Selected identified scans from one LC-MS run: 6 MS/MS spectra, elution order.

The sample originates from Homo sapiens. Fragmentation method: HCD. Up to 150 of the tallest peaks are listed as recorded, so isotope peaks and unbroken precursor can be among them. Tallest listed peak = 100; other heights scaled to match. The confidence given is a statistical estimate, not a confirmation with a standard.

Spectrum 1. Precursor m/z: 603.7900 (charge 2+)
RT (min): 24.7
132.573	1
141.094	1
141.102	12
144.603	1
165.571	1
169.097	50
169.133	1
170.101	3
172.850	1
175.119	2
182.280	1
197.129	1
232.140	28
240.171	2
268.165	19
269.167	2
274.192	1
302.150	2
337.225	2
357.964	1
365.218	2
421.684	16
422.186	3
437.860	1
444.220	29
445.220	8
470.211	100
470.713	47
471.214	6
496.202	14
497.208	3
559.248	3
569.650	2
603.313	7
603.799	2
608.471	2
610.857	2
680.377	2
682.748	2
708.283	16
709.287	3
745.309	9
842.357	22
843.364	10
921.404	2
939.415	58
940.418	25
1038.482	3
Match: PAVPPGEDPDGR
How sure: 0.99
Peak assignments:
m/z 470.211: y9²⁺
m/z 939.415: y9
m/z 169.097: b2
m/z 470.713: y9²⁺ iso1
m/z 444.220: y4
m/z 232.140: y2
m/z 940.418: y9 iso1
m/z 842.357: y8
m/z 268.165: b3
m/z 421.684: y8²⁺
m/z 496.202: int PPGED
m/z 141.102: a2
m/z 843.364: y8 iso1
m/z 745.309: y7
m/z 445.220: y4 iso1
m/z 471.214: y9²⁺ iso2
m/z 422.186: y8²⁺ iso1
m/z 1038.482: y10
m/z 170.101: b2 iso1
m/z 559.248: y5
m/z 497.208: int PPGED iso1
m/z 365.218: b4
m/z 175.119: y1
m/z 921.404: y9-H2O
m/z 240.171: a3
m/z 337.225: a4
m/z 269.167: b3 iso1
m/z 197.129: int VP
m/z 169.133: int VP-CO

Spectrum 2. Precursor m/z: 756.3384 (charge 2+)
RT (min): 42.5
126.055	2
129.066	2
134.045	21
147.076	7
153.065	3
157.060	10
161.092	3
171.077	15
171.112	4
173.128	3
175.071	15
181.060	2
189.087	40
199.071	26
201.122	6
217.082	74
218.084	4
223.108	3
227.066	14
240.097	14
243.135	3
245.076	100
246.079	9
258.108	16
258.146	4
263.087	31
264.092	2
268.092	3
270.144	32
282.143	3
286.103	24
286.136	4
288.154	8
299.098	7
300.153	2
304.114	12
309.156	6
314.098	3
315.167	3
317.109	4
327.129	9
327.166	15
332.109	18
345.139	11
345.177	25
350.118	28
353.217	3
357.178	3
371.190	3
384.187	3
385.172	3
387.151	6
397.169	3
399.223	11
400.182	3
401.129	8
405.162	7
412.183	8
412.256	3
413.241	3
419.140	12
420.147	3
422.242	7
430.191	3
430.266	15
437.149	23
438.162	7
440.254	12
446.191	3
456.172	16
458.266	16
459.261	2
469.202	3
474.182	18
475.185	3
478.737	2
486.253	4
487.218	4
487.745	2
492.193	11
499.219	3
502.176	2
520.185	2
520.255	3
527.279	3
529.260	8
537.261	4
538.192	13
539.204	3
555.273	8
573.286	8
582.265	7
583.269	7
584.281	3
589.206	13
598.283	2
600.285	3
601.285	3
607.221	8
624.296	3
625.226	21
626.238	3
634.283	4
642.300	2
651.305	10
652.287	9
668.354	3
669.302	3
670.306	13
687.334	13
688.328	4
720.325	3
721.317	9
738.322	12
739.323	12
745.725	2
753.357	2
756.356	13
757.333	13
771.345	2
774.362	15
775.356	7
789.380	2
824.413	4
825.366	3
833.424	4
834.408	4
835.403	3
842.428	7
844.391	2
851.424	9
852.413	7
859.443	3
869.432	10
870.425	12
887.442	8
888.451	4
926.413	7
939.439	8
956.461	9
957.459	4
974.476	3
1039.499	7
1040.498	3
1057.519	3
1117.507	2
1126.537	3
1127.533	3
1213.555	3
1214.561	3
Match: SSLGLDNSLSTSSED
How sure: 0.99
Peak assignments:
m/z 245.076: y2-H2O
m/z 217.082: int SE
m/z 189.087: int ST
m/z 270.144: b3-H2O
m/z 263.087: y2
m/z 350.118: y3
m/z 199.071: int SE-H2O
m/z 345.177: b4
m/z 286.103: int SSE-H2O
m/z 437.149: y4
m/z 134.045: y1
m/z 625.226: y6
m/z 332.109: y3-H2O
m/z 458.266: b5
m/z 774.362: b8
m/z 171.077: int ST-H2O
m/z 175.071: b2
m/z 327.166: b4-H2O
m/z 430.266: a5
m/z 538.192: y5
m/z 687.334: b7
m/z 670.306: b7-NH3
m/z 738.322: y7
m/z 419.140: y4-H2O
m/z 440.254: b5-H2O
m/z 304.114: int SSE
m/z 870.425: b9-NH3
m/z 399.223: int LGLD
m/z 157.060: b2-H2O
m/z 869.432: b9-H2O
m/z 956.461: b10-H2O
m/z 246.079: y2-H2O iso1
m/z 555.273: b6-H2O
m/z 607.221: y6-H2O
m/z 573.286: b6
m/z 887.442: b9
m/z 288.154: b3
m/z 147.076: a2
m/z 405.162: int TSSE
m/z 299.098: int DNS-H2O
m/z 201.122: int SL
m/z 888.451: b9 iso1
m/z 258.146: int SLG
m/z 317.109: int DNS
m/z 171.112: int LG
m/z 957.459: b10-H2O iso1
m/z 218.084: int SE iso1
m/z 400.182: int GLDN
m/z 430.191: int LDNS
m/z 315.167: int NSL
m/z 420.147: y4-H2O iso1
m/z 974.476: b10
m/z 173.128: int SL-CO
m/z 161.092: int ST-CO
m/z 1057.519: b11-H2O
m/z 264.092: y2 iso1
m/z 520.185: y5-H2O

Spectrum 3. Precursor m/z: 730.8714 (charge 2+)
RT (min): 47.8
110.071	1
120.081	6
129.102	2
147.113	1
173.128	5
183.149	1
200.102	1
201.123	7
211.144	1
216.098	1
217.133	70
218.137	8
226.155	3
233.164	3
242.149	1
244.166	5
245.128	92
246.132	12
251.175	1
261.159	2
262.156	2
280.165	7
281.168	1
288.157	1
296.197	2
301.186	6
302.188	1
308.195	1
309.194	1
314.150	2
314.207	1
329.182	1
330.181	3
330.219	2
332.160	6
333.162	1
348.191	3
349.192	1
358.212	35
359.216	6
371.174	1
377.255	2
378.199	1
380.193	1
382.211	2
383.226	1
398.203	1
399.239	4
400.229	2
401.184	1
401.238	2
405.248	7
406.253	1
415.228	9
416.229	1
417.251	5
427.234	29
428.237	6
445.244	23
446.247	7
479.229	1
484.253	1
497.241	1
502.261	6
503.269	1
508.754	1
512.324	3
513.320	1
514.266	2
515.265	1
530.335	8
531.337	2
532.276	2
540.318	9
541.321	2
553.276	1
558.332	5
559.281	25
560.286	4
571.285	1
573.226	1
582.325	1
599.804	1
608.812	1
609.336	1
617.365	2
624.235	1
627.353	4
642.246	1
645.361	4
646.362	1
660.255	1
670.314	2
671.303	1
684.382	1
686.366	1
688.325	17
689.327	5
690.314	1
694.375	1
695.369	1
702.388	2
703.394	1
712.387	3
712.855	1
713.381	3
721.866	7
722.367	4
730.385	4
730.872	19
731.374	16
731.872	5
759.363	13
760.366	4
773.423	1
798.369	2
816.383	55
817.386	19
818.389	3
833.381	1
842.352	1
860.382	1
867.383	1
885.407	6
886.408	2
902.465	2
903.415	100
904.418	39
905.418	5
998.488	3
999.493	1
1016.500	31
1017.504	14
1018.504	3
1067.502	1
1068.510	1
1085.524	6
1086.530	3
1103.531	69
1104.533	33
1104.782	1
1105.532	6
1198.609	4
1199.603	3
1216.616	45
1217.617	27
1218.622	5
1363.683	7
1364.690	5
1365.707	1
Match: PFLSLSGAEGSGGGPK
How sure: 0.99
Peak assignments:
m/z 903.415: y11
m/z 245.128: b2
m/z 217.133: a2
m/z 1103.531: b12
m/z 816.383: y10
m/z 1216.616: y14
m/z 904.418: y11 iso1
m/z 358.212: b3
m/z 1104.533: b12 iso1
m/z 1016.500: y12
m/z 427.234: b4-H2O
m/z 1217.617: y14 iso1
m/z 559.281: y7
m/z 445.244: b4
m/z 817.386: y10 iso1
m/z 730.872: precursor²⁺
m/z 688.325: y8
m/z 731.374: precursor²⁺ iso1
m/z 1017.504: y12 iso1
m/z 759.363: y9
m/z 246.132: b2 iso1
m/z 415.228: y5
m/z 540.318: b5-H2O
m/z 218.137: a2 iso1
m/z 530.335: a5
m/z 1363.683: y15
m/z 201.123: int LS
m/z 446.247: b4 iso1
m/z 721.866: precursor-H2O²⁺
m/z 120.081: imm F
m/z 359.216: b3 iso1
m/z 428.237: b4-H2O iso1
m/z 502.261: y6
m/z 301.186: y3
m/z 1105.532: b12 iso2
m/z 1085.524: b12-H2O
m/z 885.407: y11-H2O
m/z 1364.690: y15 iso1
m/z 731.872: precursor²⁺ iso2
m/z 558.332: b5
m/z 905.418: y11 iso2
m/z 1218.622: y14 iso2
m/z 689.327: y8 iso1
m/z 417.251: a4
m/z 244.166: y2
m/z 173.128: int LS-CO
m/z 760.366: y9 iso1
m/z 560.286: y7 iso1
m/z 627.353: b6-H2O
m/z 722.367: precursor-H2O²⁺ iso1
m/z 645.361: b6
m/z 1198.609: y14-H2O
m/z 233.164: int FL-CO
m/z 1018.504: y12 iso2
m/z 226.155: y2-H2O
m/z 348.191: int FLS
m/z 1086.530: b12-H2O iso1
m/z 330.181: int FLS-H2O
m/z 1199.603: y14-H2O iso1
m/z 818.389: y10 iso2
m/z 998.488: y12-H2O
m/z 261.159: int FL
m/z 670.314: y8-H2O
m/z 296.197: int LSL-H2O
m/z 531.337: a5 iso1
m/z 617.365: a6
m/z 702.388: b7
m/z 541.321: b5-H2O iso1
m/z 129.102: y1-H2O
m/z 330.219: a3
m/z 798.369: y10-H2O
m/z 401.238: int LSLS
m/z 886.408: y11-H2O iso1
m/z 902.465: b9
m/z 703.394: b7 iso1
m/z 329.182: int LSGA
m/z 503.269: y6 iso1
m/z 416.229: y5 iso1
m/z 646.362: b6 iso1
m/z 599.804: y14-H2O²⁺
m/z 216.098: int SGA
m/z 773.423: b8
m/z 999.493: y12-H2O iso1
m/z 147.113: y1
m/z 398.203: y5-NH3
m/z 484.253: y6-H2O
m/z 671.303: y8-NH3
m/z 288.157: int SLS
m/z 302.188: y3 iso1
m/z 508.754: y12²⁺
m/z 349.192: int FLS iso1
m/z 314.207: int LSL
m/z 608.812: y14²⁺

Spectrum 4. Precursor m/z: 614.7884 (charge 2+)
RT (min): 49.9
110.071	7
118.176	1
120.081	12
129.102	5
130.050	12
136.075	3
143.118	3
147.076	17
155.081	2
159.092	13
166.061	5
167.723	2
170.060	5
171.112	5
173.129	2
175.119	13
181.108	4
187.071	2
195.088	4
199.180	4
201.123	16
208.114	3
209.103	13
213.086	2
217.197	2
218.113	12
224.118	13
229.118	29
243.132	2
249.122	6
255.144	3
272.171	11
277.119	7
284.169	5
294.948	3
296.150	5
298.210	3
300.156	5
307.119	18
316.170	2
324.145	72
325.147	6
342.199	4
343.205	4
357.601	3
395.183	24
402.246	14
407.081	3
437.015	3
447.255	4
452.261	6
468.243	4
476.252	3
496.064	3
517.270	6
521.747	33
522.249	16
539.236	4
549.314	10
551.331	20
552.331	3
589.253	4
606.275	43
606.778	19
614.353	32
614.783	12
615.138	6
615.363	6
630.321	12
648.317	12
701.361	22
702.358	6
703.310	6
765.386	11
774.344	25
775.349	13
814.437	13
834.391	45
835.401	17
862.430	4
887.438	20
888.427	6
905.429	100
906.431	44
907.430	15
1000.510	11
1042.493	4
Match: WHAWMDNIR
How sure: 0.99
Peak assignments:
m/z 905.429: y7
m/z 324.145: b2
m/z 834.391: y6
m/z 906.431: y7 iso1
m/z 606.275: precursor-NH3²⁺
m/z 521.747: y8²⁺
m/z 395.183: b3
m/z 606.778: precursor-NH3²⁺ iso1
m/z 835.401: y6 iso1
m/z 522.249: y8²⁺ iso1
m/z 907.430: y7 iso2
m/z 402.246: y3
m/z 175.119: y1
m/z 159.092: imm W
m/z 209.103: int HA
m/z 648.317: y5
m/z 614.783: precursor²⁺
m/z 110.071: imm H
m/z 325.147: b2 iso1
m/z 517.270: y4
m/z 296.150: a2
m/z 1042.493: y8
m/z 181.108: int HA-CO

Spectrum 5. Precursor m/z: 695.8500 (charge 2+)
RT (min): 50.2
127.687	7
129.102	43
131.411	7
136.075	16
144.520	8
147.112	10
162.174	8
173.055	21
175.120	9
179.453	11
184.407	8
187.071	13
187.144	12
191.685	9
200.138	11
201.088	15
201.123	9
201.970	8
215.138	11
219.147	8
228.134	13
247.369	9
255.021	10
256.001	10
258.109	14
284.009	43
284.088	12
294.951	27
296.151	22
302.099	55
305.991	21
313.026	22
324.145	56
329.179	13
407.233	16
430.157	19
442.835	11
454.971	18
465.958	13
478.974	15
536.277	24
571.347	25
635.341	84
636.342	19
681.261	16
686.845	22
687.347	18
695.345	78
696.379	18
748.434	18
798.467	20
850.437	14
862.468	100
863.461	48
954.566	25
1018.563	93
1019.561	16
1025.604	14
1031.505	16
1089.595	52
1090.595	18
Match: DGEAGVNIVEM(ox)LK
How sure: 0.99
Peak assignments:
m/z 862.468: y7
m/z 1018.563: y9
m/z 635.341: y5
m/z 302.099: b3
m/z 1089.595: y10
m/z 129.102: y1-H2O
m/z 571.347: y5-CH4SO
m/z 954.566: y9-CH4SO
m/z 536.277: y4
m/z 686.845: precursor-H2O²⁺
m/z 173.055: b2
m/z 798.467: y7-CH4SO
m/z 430.157: b5
m/z 636.342: y5 iso1
m/z 748.434: y6
m/z 687.347: precursor-H2O²⁺ iso1
m/z 1090.595: y10 iso1
m/z 1019.561: y9 iso1
m/z 407.233: y3
m/z 201.088: int EA
m/z 258.109: int GEA
m/z 1025.604: y10-CH4SO
m/z 228.134: int NI
m/z 187.071: int GE
m/z 284.088: b3-H2O
m/z 200.138: int NI-CO
m/z 147.112: y1

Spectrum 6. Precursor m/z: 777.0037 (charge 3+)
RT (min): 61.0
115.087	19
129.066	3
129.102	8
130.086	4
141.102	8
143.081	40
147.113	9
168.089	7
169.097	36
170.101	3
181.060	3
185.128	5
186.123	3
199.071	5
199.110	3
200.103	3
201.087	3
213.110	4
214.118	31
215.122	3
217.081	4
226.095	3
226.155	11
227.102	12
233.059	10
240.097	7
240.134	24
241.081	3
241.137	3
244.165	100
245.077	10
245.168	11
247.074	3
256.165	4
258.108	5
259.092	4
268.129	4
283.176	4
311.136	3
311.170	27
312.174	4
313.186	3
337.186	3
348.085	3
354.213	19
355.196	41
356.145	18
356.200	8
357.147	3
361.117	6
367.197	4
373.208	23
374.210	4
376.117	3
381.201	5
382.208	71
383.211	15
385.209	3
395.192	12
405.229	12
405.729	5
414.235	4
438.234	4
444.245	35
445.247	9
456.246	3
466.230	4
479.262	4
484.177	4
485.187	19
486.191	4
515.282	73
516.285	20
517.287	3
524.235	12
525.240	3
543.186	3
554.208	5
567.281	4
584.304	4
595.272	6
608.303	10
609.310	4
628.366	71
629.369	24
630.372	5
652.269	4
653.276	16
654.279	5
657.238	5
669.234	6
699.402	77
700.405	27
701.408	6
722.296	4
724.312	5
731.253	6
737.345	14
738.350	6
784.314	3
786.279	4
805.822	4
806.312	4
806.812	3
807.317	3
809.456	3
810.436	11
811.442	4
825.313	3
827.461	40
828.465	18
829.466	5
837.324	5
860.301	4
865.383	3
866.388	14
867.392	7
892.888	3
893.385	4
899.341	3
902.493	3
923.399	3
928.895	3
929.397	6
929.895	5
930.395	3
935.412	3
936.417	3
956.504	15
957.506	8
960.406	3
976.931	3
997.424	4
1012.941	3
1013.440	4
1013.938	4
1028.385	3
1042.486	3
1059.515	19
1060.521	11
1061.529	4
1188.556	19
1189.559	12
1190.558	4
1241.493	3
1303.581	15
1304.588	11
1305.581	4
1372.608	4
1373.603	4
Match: (carb)-AAPAPEEEMDEC(cam)EQALAAEPK
How sure: 0.90
Peak assignments:
m/z 244.165: y2
m/z 699.402: y7
m/z 515.282: y5
m/z 628.366: y6
m/z 355.196: y3-H2O
m/z 143.081: int AA
m/z 827.461: y8
m/z 169.097: int AP
m/z 444.245: y4
m/z 700.405: y7 iso1
m/z 629.369: y6 iso1
m/z 240.134: int APA
m/z 373.208: y3
m/z 516.285: y5 iso1
m/z 115.087: int AA-CO
m/z 485.187: int PEEE
m/z 828.465: y8 iso1
m/z 356.145: int PEE
m/z 653.276: int PAPEEE
m/z 956.504: y9
m/z 524.235: int PAPEE
m/z 395.192: int PAPE
m/z 227.102: int PE
m/z 405.229: y8-H2O²⁺
m/z 810.436: y8-NH3
m/z 245.168: y2 iso1
m/z 226.155: y2-H2O
m/z 245.077: int DE
m/z 445.247: y4 iso1
m/z 147.113: y1
m/z 129.102: y1-H2O
m/z 356.200: y3-H2O iso1
m/z 957.506: y9 iso1
m/z 141.102: int AP-CO
m/z 240.097: int EQ-H2O
m/z 731.253: int PEEEMD
m/z 701.408: y7 iso2
m/z 405.729: y8-H2O²⁺ iso1
m/z 185.128: int AL
m/z 654.279: int PAPEEE iso1
m/z 258.108: int EQ
m/z 630.372: y6 iso2
m/z 829.466: y8 iso2
m/z 811.442: y8-NH3 iso1
m/z 374.210: y3 iso1
m/z 414.235: y8²⁺
m/z 486.191: int PEEE iso1
m/z 217.081: int DE-CO
m/z 256.165: int ALA
m/z 259.092: int EE
m/z 130.086: y1-NH3
m/z 517.287: y5 iso2
m/z 200.103: int QA
m/z 199.110: int PE-CO
m/z 337.186: int APAP
m/z 241.081: int EE-H2O
m/z 357.147: int PEE iso1
m/z 241.137: int APA iso1
m/z 201.087: int AE
m/z 170.101: int AP iso1
m/z 385.209: int LAAE
m/z 376.117: int EMD
m/z 525.240: int PAPEE iso1
m/z 247.074: int MD
m/z 809.456: y8-H2O
m/z 313.186: int QAL